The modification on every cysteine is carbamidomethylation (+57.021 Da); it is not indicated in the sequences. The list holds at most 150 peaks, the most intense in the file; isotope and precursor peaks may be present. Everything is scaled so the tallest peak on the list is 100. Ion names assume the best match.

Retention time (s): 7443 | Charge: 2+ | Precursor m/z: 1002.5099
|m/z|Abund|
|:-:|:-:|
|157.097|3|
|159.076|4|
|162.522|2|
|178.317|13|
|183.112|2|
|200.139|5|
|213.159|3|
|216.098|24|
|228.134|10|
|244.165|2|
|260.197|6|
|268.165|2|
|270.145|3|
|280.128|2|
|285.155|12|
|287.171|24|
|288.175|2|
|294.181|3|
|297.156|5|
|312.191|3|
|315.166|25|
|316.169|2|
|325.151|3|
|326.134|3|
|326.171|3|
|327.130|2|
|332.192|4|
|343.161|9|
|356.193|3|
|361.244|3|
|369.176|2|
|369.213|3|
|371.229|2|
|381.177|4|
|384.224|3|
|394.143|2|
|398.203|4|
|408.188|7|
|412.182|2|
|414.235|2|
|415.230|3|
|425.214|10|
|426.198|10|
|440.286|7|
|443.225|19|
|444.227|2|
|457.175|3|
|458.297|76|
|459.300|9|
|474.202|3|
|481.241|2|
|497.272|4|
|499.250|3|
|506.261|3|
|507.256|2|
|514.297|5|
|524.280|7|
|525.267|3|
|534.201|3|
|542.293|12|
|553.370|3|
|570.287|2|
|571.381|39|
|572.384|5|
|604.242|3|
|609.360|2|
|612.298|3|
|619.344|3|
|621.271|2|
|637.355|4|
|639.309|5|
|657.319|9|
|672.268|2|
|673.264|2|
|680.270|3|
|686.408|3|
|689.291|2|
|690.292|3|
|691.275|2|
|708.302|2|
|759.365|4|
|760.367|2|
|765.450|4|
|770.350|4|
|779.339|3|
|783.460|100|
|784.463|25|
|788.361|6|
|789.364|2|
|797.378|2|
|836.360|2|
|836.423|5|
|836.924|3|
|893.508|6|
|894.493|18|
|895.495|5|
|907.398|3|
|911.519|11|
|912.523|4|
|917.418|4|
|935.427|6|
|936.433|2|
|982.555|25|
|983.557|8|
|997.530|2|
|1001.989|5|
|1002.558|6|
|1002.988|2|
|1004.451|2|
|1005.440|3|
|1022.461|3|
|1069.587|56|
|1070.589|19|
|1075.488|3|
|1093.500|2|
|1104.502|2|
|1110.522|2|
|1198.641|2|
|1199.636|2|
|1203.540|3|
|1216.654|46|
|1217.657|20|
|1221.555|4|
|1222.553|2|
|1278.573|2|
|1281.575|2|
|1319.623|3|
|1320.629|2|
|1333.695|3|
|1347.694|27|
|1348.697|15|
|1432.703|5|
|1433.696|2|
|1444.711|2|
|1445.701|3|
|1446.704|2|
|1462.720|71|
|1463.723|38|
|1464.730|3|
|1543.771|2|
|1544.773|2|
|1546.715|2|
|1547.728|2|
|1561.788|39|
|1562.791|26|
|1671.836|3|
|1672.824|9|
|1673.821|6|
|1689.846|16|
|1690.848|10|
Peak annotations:
y7: 783.46
y4: 458.30
y13: 1462.72
y10: 1069.59
y11: 1216.65
y14: 1561.79
y5: 571.38
y13 13C: 1463.72
y12: 1347.69
y14 13C: 1562.79
y7 13C: 784.46
b4: 315.17
y9: 982.56
a4: 287.17
b3: 216.10
y11 13C: 1217.66
b5: 443.23
y10 13C: 1070.59
y8-NH3: 894.49
y15: 1689.85
y12 13C: 1348.70
int. GVQ: 285.16
b6: 542.29
y8: 911.52
b5-NH3: 426.20
b5-H2O: 425.21
y15 13C: 1690.85
int. VQ: 228.13
y4 13C: 459.30
int. QVD: 343.16
y15-NH3: 1672.82
b7: 657.32
y9 13C: 983.56
b6-H2O: 524.28
y4-H2O: 440.29
b9: 935.43
y15-NH3 13C: 1673.82
b8: 788.36
y2: 260.20
y8-H2O: 893.51
y5 13C: 572.38
b4-H2O: 297.16
int. VQ-CO: 200.14
b7-H2O: 639.31
y15-H2O²⁺: 836.42
a6: 514.30
y8-NH3 13C: 895.50
b8-H2O: 770.35
int. PDLPTL: 637.36
b9-H2O: 917.42
y8 13C: 912.52
b12: 1221.56
b2: 159.08
y7-H2O: 765.45
int. QVDM: 474.20
a5: 415.23
y13-NH3: 1445.70
y15-H2O²⁺ 13C: 836.92
y13 13C2: 1464.73
b6-NH3: 525.27
b11-H2O: 1075.49
int. LPT: 312.19
b12-H2O: 1203.54
int. GV: 157.10
y5-H2O: 553.37
b10-NH3: 1005.44
y3: 361.24
int. PDL: 326.17
y6: 686.41
int. GVQV: 384.22
y15-H2O: 1671.84
int. LPT-H2O: 294.18
int. AGVQ: 356.19
b10: 1022.46
b10-H2O: 1004.45
b4 13C: 316.17
y13-H2O: 1444.71
b15: 1546.72
b5 13C: 444.23
y11-H2O: 1198.64
y13-NH3 13C: 1446.70
b9 13C: 936.43
b12 13C: 1222.55
b11: 1093.50
a8: 760.37
int. DMF: 394.14
b8 13C: 789.36
y14-H2O: 1543.77
int. AQPD: 412.18
y11-H2O 13C: 1199.64
y14-H2O 13C: 1544.77
a4 13C: 288.18
b15 13C: 1547.73
Proposed sequence: SAGVQVDMFSAQPDLPTLK (confidence 99%)
Modified residues: none; Chemical formula: C88H142N22O29S; Theoretical neutral mass: 2003.0034 Da; Explained intensity: 86%; Bonds covered: 16 of 18; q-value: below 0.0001; Neutral mass: 2003.005 Da; Order not fixed by the main ion series: S1-A2, L18-K19

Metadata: Sample details: organism: Homo sapiens; method: Orbitrap Fusion Lumos, trypsin digest, EThcD. Enzyme used for proteolysis: trypsin. Peptides were fragmented with HCD.